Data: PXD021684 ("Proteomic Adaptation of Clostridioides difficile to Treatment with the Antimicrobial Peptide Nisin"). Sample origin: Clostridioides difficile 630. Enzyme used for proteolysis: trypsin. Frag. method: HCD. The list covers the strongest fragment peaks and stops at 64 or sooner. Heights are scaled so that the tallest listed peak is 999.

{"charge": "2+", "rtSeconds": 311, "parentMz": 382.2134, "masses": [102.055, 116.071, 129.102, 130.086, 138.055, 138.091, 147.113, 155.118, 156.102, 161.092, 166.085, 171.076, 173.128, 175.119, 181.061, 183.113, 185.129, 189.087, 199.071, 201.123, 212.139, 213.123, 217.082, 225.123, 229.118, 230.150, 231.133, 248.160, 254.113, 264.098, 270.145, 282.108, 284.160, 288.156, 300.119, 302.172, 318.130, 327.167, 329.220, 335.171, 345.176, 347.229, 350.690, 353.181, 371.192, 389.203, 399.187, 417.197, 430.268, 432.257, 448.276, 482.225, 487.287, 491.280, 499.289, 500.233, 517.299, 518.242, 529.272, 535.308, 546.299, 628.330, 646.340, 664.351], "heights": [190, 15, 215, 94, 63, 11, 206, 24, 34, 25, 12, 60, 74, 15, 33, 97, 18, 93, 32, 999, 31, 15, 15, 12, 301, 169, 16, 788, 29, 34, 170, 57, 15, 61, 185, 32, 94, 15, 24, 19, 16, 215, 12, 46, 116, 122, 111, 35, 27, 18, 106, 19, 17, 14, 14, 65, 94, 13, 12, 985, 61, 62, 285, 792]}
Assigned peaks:
  147.113 y1
  248.160 y2
  347.229 y3
  448.276 y4
  535.308 y5
  664.351 y6
  229.118 b2
  417.197 b4
  129.102 y1-18
  130.086 y1-17
  230.150 y2-18
  231.133 y2-17
  329.220 y3-18
  430.268 y4-18
  517.299 y5-18
  646.340 y6-18
  399.187 b4-18
  201.123 a2
  288.156 a3
  389.203 a4
  161.092 int(ST-28)
  171.076 int(ST-18)
  189.087 int(ST)
  199.071 int(ES-18)
  217.082 int(ES)
  284.160 int(TVT-18)
  300.119 int(EST-18)
  302.172 int(TVT)
  318.130 int(EST)
  102.055 imm(E)
ID: VESTVTK
How sure: 0.99
Mods: none | Calculated mass: 762.4123 Da | Intensity explained: 84% | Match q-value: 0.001 | Protein match: PTS system, glucose-specific IIBC component (ptsG-BC, Q183A0) | Residues: 506-512 | Observed mass: 762.412 Da | Residues whose order the peaks leave open: none